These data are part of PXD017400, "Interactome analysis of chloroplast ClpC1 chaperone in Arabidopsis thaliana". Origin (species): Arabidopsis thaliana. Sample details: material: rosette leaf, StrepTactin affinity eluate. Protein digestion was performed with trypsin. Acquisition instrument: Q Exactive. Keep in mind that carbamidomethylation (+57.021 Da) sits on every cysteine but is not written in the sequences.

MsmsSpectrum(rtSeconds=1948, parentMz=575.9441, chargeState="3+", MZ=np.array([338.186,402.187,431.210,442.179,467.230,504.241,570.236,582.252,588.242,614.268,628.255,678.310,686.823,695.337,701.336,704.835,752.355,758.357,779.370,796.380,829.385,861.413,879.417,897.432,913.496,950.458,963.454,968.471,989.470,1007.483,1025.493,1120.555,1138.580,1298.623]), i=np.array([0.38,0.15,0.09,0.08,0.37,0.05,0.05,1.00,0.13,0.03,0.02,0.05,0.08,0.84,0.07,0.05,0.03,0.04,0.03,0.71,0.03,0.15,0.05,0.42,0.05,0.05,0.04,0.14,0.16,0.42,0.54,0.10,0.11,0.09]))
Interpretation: GELQCIGATTLDEYR
Estimated confidence: 50%
Runners-up: GELQCIGATTIDEYR, probability 50%
Observed mass: 1724.810 Da
Fragment matches, assuming the first: 582.252 (y4), 695.337 (y5), 796.380 (y6), 1025.493 (y9), 897.432 (y7), 1007.483 (y9-H2O), 338.186 (y2), 467.230 (y3), 968.471 (y8), 588.242 (b5), 1138.580 (y10), 1120.555 (y10-H2O), 1298.623 (y11), 701.336 (b6), 950.458 (y8-H2O), 504.241 (y9-H2O++), 678.310 (y5-NH3), 704.835 (y12-H2O++), 879.417 (y7-H2O), 570.236 (b5-H2O), 758.357 (b7), 779.370 (y6-NH3), 829.385 (b8)